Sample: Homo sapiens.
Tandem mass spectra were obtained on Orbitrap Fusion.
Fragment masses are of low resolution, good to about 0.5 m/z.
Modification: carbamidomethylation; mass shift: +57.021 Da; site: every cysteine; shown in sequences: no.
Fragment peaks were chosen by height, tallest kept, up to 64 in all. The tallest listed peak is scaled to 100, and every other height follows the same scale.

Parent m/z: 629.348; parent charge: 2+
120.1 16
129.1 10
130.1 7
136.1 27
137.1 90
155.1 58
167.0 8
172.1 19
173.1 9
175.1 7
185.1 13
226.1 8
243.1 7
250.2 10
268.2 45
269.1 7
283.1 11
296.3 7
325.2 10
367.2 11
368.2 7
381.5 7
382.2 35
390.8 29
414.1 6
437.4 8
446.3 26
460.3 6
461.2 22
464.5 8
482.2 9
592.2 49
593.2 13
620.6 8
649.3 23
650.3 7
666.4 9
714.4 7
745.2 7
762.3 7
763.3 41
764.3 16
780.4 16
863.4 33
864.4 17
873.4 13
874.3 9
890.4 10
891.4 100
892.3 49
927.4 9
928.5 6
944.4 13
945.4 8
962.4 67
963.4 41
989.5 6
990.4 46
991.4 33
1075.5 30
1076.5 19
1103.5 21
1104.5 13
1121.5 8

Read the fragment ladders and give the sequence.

Precursor record: m/z 629.348 | charge 2+ | neutral mass 1256.681 Da.

y fragments, read from the C-terminus, starting with one water and one proton (19.018):
y? 155.1: +136.1 = a gap, not read here
y? 268.2: +113.1 = L/I
y? 367.2: +99.0 = V
y? 666.4: +299.2 = a gap that may be L/I + W (this step gives no order)
y? 944.4: +278.0 = a gap that may be D + Y, or F + M, or M + M(+15.99) (this step gives no order)
Taking the last y ion from MH+ leaves 313.3 = a gap, not read here

Take a proton (1.007) as the start and read the b series from the N-terminus:
b? 461.2: +460.2 = a gap, not read here
b? 592.2: +131.0 = M
b? 649.3: +57.1 = G
b? 763.3: +114.0 = N
b? 891.4: +128.1 = K/Q
b? 990.4: +99.0 = V
b? 1103.5: +113.1 = L/I
Step from the last b ion to MH+ less water: 136.2 = a gap, not read here

Across the two ladders, b 461.2 to the complement of y 944.4: 146.9 = F

What the steps support is [313.3 Da]FMGN(K/Q)VL[136.1 Da]; they leave the rest open. L is written for L/I.

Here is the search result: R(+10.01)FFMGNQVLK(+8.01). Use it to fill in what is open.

313.3 = R(+10.01)F (calculated 313.178)
136.1 = K(+8.01) (calculated 136.109)
Whole peptide: calculated 1256.682 Da, measured 1256.681.

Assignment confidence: high
Fragment ions:
- 891.4: b7+
- 137.1: y1-H2O+
- 155.1: y1+
- 592.2: b4+
- 892.3: b7+ iso1
- 990.4: b8+
- 268.2: y2+
- 763.3: b6+
- 382.2: b6++
- 991.4: b8+ iso1
- 1075.5: a9+
- 446.3: b7++
- 649.3: b5+
- 461.2: b3+
- 1103.5: b9+
- 780.4: y7-NH3+
- 120.1: immonium F
- 764.3: b6+ iso1
- 944.4: y8+
- 1104.5: b9+ iso1
- 873.4: b7-H2O+
- 593.2: b4+ iso1
- 367.2: y3+
- 250.2: y2-H2O+
- 666.4: y6+
- 927.4: y8-NH3+
- 620.6: parent-H2O++
- 945.4: y8+ iso1
- 650.3: b5+ iso1
- 745.2: b6-H2O+
- 928.5: y8-NH3+ iso1